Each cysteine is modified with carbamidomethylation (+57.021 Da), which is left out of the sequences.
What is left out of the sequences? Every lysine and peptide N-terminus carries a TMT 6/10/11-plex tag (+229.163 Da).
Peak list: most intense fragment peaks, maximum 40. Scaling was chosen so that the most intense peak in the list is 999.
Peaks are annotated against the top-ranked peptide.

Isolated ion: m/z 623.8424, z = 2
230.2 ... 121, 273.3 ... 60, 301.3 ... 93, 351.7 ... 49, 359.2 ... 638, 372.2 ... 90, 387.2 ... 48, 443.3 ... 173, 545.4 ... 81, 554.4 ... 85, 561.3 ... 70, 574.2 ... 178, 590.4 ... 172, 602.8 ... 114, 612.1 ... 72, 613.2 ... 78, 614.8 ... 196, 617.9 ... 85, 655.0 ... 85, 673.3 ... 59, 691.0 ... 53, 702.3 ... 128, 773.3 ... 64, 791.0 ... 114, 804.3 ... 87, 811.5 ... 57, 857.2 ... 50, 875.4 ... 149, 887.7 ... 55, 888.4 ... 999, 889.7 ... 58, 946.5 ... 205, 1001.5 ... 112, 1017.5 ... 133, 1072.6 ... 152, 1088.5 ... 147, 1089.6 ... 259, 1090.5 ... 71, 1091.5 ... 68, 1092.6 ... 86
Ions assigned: 359.2: y3 +LAR, 545.4: y5 +AD, 673.3: y6 +Q, 804.3: y7 +M, 875.4: y8 +A, 946.5: y9 +A, 301.3: b1 +A, 372.2: b2 +A, 443.3: b3 +A, 574.2: b4 +M, 702.3: b5 +Q, 773.3: b6 +A, 888.4: b7 +D, 1001.5: b8 +L, 1072.6: b9 +A, 857.2: y8-H2O, 614.8: precursor-H2O++
ID: AAAMQADLAR - 99%
Modifications: only the fixed ones
Formula: C49[13C]4H92N15[15N]O16S
Theoretical neutral mass: 1245.6702 Da
Precursor error: +0.0 ppm
Share of listed intensity explained: 62%
Cleavages seen: 9 of 9
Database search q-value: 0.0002
Protein match: Cilia- and flagella-associated protein 45 (PAPYR_4908, A0ABQ8UL05)
Organism: Paratrimastix pyriformis

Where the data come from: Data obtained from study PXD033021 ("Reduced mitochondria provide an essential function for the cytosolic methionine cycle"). The sample originates from Paratrimastix pyriformis. Conditions of this sample: material: cells; tmt channels: differential centrifugation subcellular fractions (LOPIT). The peptides result from digestion with trypsin. Acquired on Orbitrap Fusion with CID. The fragment scans are low resolution (about ±0.5 m/z).